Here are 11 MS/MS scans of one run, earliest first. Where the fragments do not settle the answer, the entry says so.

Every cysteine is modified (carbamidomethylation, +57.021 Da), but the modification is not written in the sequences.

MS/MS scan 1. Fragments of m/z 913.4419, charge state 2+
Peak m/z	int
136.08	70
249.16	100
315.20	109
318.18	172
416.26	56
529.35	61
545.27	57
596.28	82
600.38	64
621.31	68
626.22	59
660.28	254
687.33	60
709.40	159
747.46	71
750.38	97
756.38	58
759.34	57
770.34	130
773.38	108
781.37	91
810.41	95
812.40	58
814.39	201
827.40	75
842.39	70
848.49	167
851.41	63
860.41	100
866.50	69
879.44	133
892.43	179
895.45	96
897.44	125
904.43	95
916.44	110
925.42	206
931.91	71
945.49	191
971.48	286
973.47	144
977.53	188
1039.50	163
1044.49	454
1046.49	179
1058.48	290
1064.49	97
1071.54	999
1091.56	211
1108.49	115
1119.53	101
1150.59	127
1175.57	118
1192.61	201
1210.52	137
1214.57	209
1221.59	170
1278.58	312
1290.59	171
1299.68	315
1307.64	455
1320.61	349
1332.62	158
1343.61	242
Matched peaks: 416.26 (y3), 529.35 (y4), 600.38 (y5), 747.46 (y6), 848.49 (y7), 977.53 (y8), 1091.56 (y9), 1192.61 (y10), 1307.64 (y11), 860.41 (y15-18^2), 904.43 (prec-17^2)
Peptide: SDVSEDTNETFALLQR selected as M+1 [probable, 90%]
Modified residues: none

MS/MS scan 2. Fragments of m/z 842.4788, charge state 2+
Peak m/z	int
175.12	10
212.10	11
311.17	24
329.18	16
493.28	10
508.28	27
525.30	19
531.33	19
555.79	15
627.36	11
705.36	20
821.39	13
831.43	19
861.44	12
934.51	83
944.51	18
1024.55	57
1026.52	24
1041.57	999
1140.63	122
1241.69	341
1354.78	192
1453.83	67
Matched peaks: 175.12 (y1), 531.33 (y5), 831.43 (y8), 944.51 (y9), 1041.57 (y10), 1140.63 (y11), 1241.69 (y12), 1354.78 (y13), 1453.83 (y14), 329.18 (b3), 1024.55 (y10-17), 212.10 (b2-18), 311.17 (b3-18), 525.30 (b5-18)
Peptide: QTVITVPLNGEGVSIR selected as M+1 [confident, 99%]
Modified residues: none

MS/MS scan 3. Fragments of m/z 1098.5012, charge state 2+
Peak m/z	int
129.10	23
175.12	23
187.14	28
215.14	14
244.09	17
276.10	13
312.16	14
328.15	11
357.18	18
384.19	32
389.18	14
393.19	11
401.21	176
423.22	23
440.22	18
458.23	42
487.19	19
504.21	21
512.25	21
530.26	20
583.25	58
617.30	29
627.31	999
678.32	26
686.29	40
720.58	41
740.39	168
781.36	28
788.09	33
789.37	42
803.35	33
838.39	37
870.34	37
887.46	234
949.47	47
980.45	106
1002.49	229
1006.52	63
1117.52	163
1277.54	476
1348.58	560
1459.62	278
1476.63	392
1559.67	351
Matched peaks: 175.12 (y1), 401.21 (y3), 530.26 (y4), 627.31 (y5), 740.39 (y6), 887.46 (y7), 1002.49 (y8), 1117.52 (y9), 1277.54 (y10), 1348.58 (y11), 1476.63 (y12), 215.14 (b2), 458.23 (b4), 384.19 (y3-17), 512.25 (y4-18), 1459.62 (y12-17), 803.35 (y13-18^2), 440.22 (b4-18), 187.14 (a2), 244.09 (internal QD), 276.10 (internal M[+15.9949]Q), 357.18 (internal IQD)
Peptide: TIQDLM[+15.9949]QACDDFIPEPER selected as M+2 [confident, 99%]
Modified residues: oxidation on M6

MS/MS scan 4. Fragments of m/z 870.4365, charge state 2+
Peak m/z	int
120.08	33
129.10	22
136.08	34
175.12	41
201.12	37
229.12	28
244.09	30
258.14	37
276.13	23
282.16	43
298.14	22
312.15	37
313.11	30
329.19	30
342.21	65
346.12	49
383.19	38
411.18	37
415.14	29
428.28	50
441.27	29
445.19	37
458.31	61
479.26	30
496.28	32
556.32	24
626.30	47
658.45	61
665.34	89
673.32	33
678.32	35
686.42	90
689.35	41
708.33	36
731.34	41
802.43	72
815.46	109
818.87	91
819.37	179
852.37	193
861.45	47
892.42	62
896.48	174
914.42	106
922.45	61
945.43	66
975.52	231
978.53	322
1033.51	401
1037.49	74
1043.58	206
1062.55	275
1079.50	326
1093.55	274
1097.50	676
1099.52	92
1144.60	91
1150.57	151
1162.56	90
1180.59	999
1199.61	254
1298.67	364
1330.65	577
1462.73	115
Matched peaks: 175.12 (y1), 458.31 (y4), 686.42 (y6), 815.46 (y7), 978.53 (y8), 1093.55 (y9), 1180.59 (y10), 201.12 (b2), 445.19 (b4), 556.32 (y5-17), 1162.56 (y10-18), 312.15 (b3-18), 346.12 (internal TED), 136.08 (imm. Y)
Peptide: VTEDISDYEIDVAIR selected as M+2 [confident, 99%]
Modified residues: none

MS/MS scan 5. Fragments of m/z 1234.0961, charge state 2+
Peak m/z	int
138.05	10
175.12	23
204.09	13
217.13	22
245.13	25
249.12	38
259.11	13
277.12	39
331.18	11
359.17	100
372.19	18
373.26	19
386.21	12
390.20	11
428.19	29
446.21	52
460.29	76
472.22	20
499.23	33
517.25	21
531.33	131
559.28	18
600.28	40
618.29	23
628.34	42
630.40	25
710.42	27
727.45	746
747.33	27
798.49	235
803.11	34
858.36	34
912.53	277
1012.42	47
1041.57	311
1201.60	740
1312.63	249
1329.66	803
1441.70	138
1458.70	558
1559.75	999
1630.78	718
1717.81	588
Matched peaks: 175.12 (y1), 373.26 (y3), 460.29 (y4), 531.33 (y5), 630.40 (y6), 727.45 (y7), 798.49 (y8), 912.53 (y9), 1041.57 (y10), 1201.60 (y11), 1329.66 (y12), 1458.70 (y13), 1559.75 (y14), 1630.78 (y15), 1717.81 (y16), 277.12 (b2), 710.42 (y7-17), 1312.63 (y12-17), 259.11 (b2-18), 372.19 (b3-18), 249.12 (a2), 217.13 (internal PF-28), 245.13 (internal PF), 359.17 (internal PFN), 446.21 (internal PFNS), 618.29 (internal PFNSAT)
Peptide: EFLPFNSATEQCENAPVASVVR selected as M+2 [probable, 95%]
Modified residues: only the fixed ones

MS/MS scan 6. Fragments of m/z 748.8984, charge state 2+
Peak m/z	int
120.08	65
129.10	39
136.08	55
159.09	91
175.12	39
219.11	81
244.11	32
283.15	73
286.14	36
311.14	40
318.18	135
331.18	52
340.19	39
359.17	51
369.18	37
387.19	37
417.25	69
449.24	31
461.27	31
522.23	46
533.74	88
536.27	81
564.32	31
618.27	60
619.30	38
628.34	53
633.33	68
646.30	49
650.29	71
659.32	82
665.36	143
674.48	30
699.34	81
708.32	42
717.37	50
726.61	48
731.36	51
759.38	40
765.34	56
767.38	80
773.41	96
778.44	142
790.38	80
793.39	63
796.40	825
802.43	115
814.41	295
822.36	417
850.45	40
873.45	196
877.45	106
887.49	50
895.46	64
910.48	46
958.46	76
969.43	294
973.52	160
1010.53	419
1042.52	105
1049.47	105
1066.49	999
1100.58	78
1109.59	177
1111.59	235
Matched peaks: 461.27 (y4), 665.36 (y6), 778.44 (y7), 1010.53 (y9), 1109.59 (y10), 286.14 (b3), 387.19 (b4), 129.10 (y1-18), 369.18 (b4-18), 120.08 (imm. F)
Peptide: LGDTVTMLGFNISK selected as M+1 [probable, 85%]
Modified residues: none

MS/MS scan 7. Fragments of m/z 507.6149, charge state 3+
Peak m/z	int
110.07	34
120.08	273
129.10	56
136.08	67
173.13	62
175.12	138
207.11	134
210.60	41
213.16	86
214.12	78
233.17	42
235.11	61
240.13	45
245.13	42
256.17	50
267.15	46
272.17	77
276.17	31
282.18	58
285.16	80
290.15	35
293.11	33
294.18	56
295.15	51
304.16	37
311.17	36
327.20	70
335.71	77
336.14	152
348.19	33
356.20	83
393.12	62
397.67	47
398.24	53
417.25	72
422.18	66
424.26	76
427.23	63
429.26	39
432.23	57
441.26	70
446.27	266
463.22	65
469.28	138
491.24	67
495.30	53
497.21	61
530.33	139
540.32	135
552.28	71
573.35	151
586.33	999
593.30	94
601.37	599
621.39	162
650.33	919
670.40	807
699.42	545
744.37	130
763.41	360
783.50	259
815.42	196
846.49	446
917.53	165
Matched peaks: 175.12 (y1), 276.17 (y2), 446.27 (y4), 593.30 (y5), 650.33 (y6), 763.41 (y7), 256.17 (b3), 327.20 (b4), 398.24 (b5), 469.28 (b6), 540.32 (b7), 586.33 (y6-64), 699.42 (y7-64), 846.49 (y8-64), 917.53 (y9-64), 214.12 (internal AAA), 285.16 (internal AAAA), 290.15 (internal AAF), 120.08 (imm. F)
Peptide: AALAAAAAFLGM[+15.9949]GLTR [likely, 65%] or AALAAAAAFLGM[+15.9949]GITR [unlikely, 35%]
The sequence fits with Ile and with Leu.

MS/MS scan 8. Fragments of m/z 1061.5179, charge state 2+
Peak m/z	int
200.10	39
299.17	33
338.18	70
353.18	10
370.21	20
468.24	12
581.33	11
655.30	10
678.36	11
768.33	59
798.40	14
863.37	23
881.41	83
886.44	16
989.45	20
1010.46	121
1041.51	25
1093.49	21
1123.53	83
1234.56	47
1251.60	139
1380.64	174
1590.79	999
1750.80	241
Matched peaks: 338.18 (y2), 768.33 (y5), 881.41 (y6), 1010.46 (y7), 1123.53 (y8), 1251.60 (y9), 1380.64 (y10), 1590.79 (y12), 1750.80 (y13), 200.10 (b2), 299.17 (b3), 370.21 (b4), 1234.56 (y9-17), 353.18 (b4-17), 468.24 (internal PIEQ), 581.33 (internal PIEQI)
Peptide: AQVACPIEQIELWEDYR selected as M+2 [confident, 99%]
Modified residues: only the fixed ones

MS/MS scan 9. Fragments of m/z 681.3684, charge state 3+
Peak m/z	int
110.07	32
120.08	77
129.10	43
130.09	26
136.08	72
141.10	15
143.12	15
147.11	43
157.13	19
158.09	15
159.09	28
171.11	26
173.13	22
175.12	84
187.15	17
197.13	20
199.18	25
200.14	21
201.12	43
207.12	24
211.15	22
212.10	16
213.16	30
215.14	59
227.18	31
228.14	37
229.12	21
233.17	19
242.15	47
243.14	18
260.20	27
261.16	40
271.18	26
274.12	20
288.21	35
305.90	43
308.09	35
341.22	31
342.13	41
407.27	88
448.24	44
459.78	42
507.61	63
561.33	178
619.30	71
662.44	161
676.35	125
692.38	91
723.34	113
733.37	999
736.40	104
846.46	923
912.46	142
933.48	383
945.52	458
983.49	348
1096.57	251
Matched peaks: 175.12 (y1), 288.21 (y2), 448.24 (y3), 561.33 (y4), 676.35 (y5), 733.37 (y6), 846.46 (y7), 945.52 (y8), 912.46 (b9), 983.49 (b10), 1096.57 (b11), 158.09 (y1-17), 271.18 (y2-17), 141.10 (a2), 143.12 (internal IG-28), 171.11 (internal IG), 201.12 (internal VE-28), 211.15 (internal PL), 213.16 (internal LV), 229.12 (internal VE), 274.12 (internal LC), 407.27 (internal PPLV)
Peptide: APPLVESM[+15.9949]AALVIGDLCLR selected as M+1 [probable, 95%]
Modified residues: oxidation on M8

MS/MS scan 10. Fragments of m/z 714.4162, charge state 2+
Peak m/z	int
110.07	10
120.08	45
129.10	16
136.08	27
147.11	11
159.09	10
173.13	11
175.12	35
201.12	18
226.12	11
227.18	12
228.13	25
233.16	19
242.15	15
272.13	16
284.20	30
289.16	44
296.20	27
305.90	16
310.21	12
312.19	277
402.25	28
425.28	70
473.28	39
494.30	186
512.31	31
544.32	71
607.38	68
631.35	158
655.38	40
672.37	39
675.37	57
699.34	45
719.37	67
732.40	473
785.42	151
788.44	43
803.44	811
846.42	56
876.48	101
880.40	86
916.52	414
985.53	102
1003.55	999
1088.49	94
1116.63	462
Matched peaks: 175.12 (y1), 289.16 (y3), 402.25 (y4), 473.28 (y5), 544.32 (y6), 631.35 (y7), 732.40 (y8), 803.44 (y9), 916.52 (y10), 1003.55 (y11), 1116.63 (y12), 312.19 (b3), 425.28 (b4), 512.31 (b5), 272.13 (y3-17), 785.42 (y9-18), 494.30 (b5-18), 607.38 (b6-18), 284.20 (a3), 173.13 (internal LS-28), 201.12 (internal LS), 227.18 (internal IL), 228.13 (internal IGG), 242.15 (internal AIG)
Peptide: [+27.9949]-AVILSLATSAAIGGR [probable, 85%]
Modified residues: formylation on the N-terminus

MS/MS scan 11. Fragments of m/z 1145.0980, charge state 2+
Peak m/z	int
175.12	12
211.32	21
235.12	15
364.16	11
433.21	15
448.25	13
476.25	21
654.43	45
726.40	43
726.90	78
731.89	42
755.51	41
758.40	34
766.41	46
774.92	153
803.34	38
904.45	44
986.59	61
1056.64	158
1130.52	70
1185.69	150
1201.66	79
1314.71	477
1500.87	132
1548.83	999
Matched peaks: 175.12 (y1), 755.51 (y7), 1056.64 (y10), 1185.69 (y11), 1314.71 (y12), 726.40 (y13^2), 1548.83 (y14), 774.92 (y14^2), 476.25 (b5), 766.41 (y14-17^2), 235.12 (internal PH), 364.16 (internal PHE), 433.21 (internal GLFD), 726.90 (y13^2 M+1)
Peptide: ASFGLFDPHEEATEAVLALLR selected as M+3 [probable, 90%]
Modified residues: none

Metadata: The study covers Homo sapiens and Toxoplasma gondii RH. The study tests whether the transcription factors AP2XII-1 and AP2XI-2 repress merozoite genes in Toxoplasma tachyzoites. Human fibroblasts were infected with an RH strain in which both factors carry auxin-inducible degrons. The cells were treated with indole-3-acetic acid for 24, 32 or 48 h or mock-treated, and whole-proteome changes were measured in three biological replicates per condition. Conditions of this sample: strain: RH AP2XII-1 mAID / AP2XI-2 mAID; material: infected human foreskin fibroblast cells; genotype: AP2XII-1 and AP2XI-2 conditional double knockdown (auxin-inducible degron); treatment: indole-3-acetic acid (AP2 depletion); time: 48 h; medium: DMEM with 10% fetal bovine serum. Enzyme: trypsin. Source instrument: Q Exactive HF.